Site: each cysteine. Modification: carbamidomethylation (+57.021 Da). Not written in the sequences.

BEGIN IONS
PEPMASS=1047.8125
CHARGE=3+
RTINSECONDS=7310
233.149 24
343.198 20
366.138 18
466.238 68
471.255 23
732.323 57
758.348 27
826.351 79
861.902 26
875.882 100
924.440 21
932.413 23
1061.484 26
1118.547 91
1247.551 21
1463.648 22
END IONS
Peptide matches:
1. RPPDAGGCLHADTDMGVLCPTGCTLQQTL, 0.90
Modified residues: only the fixed ones
Chemical formula: C128H209N39O45S4
Matched intensity: 89%
Cleavages seen: 10 of 28
Neutral mass: 3140.416 Da
Order not shown by the fragments: R1-D4, A5-L9, A11-D12, T13-D14, M15-G16, P20-Q27, T28-L29
Fragment annotation:
ion	m/z
y2	233.149
y3-H2O	343.198
b4	466.238
y4-H2O	471.255
b14++	732.323
b16++	826.351
b17++	875.882
b9	924.440
b18++	932.413
b10	1061.484
y10	1118.547
b12	1247.551
b14	1463.648

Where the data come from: The sample was digested using trypsin. Spectra from Q Exactive Plus.